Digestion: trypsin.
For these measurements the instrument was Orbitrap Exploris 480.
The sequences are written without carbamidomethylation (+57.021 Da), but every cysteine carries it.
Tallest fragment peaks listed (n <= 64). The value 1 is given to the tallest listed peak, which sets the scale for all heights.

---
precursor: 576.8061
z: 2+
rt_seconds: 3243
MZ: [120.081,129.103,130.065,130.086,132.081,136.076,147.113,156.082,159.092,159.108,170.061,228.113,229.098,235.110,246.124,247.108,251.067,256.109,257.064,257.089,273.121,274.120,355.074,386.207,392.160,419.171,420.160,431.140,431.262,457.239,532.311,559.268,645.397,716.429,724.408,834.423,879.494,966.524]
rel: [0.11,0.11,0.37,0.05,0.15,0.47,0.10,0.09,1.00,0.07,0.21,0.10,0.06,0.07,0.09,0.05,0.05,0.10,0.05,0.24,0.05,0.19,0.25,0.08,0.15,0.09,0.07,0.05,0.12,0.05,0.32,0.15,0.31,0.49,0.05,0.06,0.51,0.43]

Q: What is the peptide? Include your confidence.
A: WSYAITGNLK - almost certain, 99%

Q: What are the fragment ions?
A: 147.113 -> y1; 431.262 -> y4; 532.311 -> y5; 645.397 -> y6; 716.429 -> y7; 879.494 -> y8; 966.524 -> y9; 274.120 -> b2; 129.103 -> y1-H2O; 130.086 -> y1-NH3; 256.109 -> b2-H2O; 419.171 -> b3-H2O; 246.124 -> a2; 235.110 -> internal YA; 273.121 -> internal TGN; 386.207 -> internal ITGN; 136.076 -> imm. Y; 159.092 -> imm. W